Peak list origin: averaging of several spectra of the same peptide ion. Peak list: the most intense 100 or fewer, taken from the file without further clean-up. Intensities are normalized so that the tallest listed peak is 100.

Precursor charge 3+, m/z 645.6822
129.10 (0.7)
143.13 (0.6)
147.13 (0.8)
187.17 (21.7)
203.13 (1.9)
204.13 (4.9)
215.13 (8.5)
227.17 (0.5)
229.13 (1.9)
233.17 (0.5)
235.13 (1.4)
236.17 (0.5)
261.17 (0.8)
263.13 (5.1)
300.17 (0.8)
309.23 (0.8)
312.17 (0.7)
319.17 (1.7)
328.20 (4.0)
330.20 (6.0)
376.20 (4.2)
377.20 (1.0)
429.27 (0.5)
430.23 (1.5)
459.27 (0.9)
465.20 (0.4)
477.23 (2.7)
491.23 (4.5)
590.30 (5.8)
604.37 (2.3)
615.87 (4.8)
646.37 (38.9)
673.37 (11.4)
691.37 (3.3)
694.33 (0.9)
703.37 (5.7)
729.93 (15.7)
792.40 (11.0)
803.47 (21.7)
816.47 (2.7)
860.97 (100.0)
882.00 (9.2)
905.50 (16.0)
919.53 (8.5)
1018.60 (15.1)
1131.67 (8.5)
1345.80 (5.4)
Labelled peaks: 147.13 (y1), 187.17 (a2 or y2-NH3), 204.13 (y2), 215.13 (b2), 319.17 (y3), 330.20 (b3), 477.23 (b4), 590.30 (b5), 615.87 (y11(2+)), 673.37 (y12(2+) or y6-H2O), 691.37 (y6), 729.93 (y13(2+)), 792.40 (y7), 803.47 (y14(2+)), 860.97 (y15(2+)), 905.50 (y8), 1018.60 (y9), 1131.67 (y10), 1345.80 (y12)
First choice: TLDFIDVLLLTKDEDGK
Estimated probability: 0.99
PTMs: none | Matched intensity: 72% | Residues whose order the peaks leave open: T1-L2, K12-E14

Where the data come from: The sample is from Rattus norvegicus. The spectra were recorded with CID fragmentation. Fragment tolerance: 0.5 m/z.